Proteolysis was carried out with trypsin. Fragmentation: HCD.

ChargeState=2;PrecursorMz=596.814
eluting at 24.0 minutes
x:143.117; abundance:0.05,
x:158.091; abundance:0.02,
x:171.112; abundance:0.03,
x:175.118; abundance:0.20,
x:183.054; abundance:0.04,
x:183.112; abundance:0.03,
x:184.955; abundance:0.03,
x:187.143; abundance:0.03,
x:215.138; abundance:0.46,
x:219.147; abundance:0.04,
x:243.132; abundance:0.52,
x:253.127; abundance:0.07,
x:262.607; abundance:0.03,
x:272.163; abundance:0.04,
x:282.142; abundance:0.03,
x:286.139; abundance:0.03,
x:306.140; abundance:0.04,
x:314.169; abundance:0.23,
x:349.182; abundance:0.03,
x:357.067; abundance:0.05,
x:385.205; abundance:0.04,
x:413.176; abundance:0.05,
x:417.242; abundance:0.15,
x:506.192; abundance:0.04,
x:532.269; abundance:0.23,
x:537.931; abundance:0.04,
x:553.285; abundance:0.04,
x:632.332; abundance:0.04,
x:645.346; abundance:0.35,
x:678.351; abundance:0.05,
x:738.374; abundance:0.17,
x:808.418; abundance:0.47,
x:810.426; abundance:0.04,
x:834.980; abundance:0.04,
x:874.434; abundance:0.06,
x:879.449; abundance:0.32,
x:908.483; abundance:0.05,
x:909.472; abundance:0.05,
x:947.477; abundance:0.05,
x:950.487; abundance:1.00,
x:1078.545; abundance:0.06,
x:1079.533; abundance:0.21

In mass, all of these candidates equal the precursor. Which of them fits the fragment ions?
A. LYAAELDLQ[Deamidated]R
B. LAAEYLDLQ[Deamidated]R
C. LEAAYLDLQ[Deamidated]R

Selected: C, LEAAYLDLQ[Deamidated]R. The number of matched b and y ions is 5 for A, 7 for B and 11 for C.

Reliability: secure, 99%
Explained peaks: 158.09 = y1-17, 175.12 = y1, 215.14 = a2, 243.13 = b2, 306.14 = internal AAY, 314.17 = b3, 385.21 = b4, 417.24 = y3, 532.27 = y4, 645.35 = y5, 808.42 = y6, 879.45 = y7, 950.49 = y8, 1079.53 = y9